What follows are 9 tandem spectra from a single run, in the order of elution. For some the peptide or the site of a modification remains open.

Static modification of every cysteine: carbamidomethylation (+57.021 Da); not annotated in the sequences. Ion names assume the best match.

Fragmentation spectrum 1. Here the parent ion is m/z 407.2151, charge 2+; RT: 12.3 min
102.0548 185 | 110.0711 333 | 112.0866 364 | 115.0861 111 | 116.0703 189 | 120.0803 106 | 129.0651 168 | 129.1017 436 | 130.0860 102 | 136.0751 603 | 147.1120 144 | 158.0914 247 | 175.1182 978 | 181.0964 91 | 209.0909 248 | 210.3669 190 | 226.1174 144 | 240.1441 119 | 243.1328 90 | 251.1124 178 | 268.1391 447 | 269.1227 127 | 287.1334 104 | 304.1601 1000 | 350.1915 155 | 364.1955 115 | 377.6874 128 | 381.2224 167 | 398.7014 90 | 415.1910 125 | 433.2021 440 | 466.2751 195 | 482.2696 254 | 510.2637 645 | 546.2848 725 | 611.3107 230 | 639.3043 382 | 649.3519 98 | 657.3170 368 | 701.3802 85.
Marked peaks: no ion series assigned
Possible peptides: unassigned

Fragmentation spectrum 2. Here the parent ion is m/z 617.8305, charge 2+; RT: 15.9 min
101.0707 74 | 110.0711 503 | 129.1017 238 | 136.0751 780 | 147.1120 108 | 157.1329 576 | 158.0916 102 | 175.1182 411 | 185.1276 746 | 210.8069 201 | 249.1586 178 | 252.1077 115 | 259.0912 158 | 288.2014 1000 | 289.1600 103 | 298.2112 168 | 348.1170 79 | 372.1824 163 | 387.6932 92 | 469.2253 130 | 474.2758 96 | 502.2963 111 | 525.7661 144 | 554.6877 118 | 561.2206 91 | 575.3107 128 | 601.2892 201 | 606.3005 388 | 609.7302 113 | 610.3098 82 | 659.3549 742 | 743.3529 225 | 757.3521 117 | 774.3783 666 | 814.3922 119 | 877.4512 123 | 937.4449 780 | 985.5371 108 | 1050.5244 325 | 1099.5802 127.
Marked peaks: no ion series assigned
Possible peptides: no confident match

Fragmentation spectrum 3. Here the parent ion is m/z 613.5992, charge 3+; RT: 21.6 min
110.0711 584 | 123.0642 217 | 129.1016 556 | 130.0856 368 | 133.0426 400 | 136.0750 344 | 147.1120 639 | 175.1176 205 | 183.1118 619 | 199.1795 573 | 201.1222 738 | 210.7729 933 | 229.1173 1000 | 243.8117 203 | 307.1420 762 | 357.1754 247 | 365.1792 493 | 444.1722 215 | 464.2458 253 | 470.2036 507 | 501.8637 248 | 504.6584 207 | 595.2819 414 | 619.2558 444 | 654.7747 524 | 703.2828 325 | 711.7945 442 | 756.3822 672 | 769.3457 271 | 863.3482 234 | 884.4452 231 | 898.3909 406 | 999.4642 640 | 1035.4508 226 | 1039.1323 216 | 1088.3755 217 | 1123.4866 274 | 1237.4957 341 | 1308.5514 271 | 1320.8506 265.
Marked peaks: no ion series assigned
Possible peptides: unassigned

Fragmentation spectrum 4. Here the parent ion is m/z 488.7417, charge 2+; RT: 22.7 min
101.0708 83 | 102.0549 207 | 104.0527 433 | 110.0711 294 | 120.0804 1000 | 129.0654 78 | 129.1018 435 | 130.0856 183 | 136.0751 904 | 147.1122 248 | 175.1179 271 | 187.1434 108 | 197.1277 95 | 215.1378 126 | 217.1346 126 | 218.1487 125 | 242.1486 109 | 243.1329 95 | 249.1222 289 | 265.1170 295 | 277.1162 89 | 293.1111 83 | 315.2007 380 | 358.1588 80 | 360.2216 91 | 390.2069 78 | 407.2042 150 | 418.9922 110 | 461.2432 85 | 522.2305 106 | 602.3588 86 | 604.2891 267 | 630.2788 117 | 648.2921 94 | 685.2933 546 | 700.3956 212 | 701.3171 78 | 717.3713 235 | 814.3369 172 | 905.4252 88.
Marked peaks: a2 101.0708, immonium E 102.0549, immonium M 104.0527, b2 129.0654, y1-18 129.1018, y1-17 130.0856, y1 147.1122, y2 218.1487, int LDE 358.1588, y4 360.2216, y6 604.2891, y7 717.3713, y9 905.4252
Possible peptides:
* AGMLDEAAAK: 98%

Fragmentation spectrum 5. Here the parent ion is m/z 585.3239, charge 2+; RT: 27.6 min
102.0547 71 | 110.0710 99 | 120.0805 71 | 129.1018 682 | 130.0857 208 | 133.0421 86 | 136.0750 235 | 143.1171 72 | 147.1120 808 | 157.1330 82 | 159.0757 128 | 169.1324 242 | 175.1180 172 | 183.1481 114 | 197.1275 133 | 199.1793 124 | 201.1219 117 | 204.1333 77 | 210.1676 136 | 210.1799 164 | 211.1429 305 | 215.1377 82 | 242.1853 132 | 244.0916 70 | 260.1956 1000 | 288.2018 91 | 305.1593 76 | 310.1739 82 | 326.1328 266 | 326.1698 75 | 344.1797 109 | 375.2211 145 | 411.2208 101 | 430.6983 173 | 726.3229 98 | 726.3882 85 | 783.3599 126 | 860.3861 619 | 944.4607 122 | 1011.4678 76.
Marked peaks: no ion series assigned
Possible peptides: unknown

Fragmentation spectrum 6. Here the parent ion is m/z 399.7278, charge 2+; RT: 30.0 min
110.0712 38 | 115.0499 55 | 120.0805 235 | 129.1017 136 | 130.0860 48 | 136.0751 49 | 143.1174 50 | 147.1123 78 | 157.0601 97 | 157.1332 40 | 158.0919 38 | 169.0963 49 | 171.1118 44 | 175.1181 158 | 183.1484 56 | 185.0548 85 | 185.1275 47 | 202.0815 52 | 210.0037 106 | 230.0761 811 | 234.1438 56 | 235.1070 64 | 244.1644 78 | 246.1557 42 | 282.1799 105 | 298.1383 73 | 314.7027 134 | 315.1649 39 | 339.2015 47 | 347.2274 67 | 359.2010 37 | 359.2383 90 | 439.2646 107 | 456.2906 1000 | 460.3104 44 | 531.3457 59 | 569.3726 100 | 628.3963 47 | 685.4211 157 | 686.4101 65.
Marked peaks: no ion series assigned
Possible peptides: unassigned

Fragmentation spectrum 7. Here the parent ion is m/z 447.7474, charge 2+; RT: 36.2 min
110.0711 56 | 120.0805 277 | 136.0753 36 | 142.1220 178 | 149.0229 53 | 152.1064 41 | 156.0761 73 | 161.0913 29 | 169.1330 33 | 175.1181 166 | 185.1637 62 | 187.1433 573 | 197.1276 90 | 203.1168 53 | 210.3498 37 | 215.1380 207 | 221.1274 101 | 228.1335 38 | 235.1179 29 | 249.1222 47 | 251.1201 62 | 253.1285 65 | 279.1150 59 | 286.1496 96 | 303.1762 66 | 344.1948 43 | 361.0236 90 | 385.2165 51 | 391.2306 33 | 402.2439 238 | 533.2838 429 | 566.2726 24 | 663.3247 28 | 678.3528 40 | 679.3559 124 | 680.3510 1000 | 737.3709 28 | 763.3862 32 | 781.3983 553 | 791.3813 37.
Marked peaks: no ion series assigned
Possible peptides: no reliable match

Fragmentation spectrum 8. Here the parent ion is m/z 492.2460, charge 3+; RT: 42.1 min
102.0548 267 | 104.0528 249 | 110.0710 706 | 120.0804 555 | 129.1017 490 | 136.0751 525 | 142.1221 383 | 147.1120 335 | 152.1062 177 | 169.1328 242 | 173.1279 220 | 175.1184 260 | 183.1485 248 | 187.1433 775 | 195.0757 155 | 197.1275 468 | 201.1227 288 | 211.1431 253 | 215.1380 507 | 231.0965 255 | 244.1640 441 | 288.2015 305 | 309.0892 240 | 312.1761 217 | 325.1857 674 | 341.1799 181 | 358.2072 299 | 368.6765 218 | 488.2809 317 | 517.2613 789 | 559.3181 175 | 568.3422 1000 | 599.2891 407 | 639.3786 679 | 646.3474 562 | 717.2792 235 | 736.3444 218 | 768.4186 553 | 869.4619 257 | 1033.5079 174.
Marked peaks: immonium M 104.0528, immonium H 110.0710, immonium F 120.0804, immonium Y 136.0751, y1 175.1184, b2-17 195.0757, y5(2+) 368.6765, y8(2+) 517.2613, y4 599.2891, y5 736.3444, y8 1033.5079
Possible peptides:
* NPMVPTVHFNYR: 80%

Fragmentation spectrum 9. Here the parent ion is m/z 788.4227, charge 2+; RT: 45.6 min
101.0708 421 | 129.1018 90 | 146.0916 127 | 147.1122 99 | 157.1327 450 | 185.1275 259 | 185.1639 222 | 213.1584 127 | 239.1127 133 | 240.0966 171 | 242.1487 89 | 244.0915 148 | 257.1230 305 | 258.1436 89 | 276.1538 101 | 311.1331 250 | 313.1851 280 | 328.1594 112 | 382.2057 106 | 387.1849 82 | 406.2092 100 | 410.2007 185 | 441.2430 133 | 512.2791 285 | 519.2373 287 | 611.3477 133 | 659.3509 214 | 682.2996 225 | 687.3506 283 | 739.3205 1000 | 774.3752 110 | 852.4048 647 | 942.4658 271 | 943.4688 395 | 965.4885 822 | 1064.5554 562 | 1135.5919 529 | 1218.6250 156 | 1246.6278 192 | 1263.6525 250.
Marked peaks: no ion series assigned
Possible peptides: no confident match

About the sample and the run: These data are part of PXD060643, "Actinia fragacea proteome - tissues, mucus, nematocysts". The sample originates from Actinia fragacea. Recorded for this sample: extract: SDT buffer protein extract, trypsin digest. Protease used: trypsin. The data come from Q Exactive HF.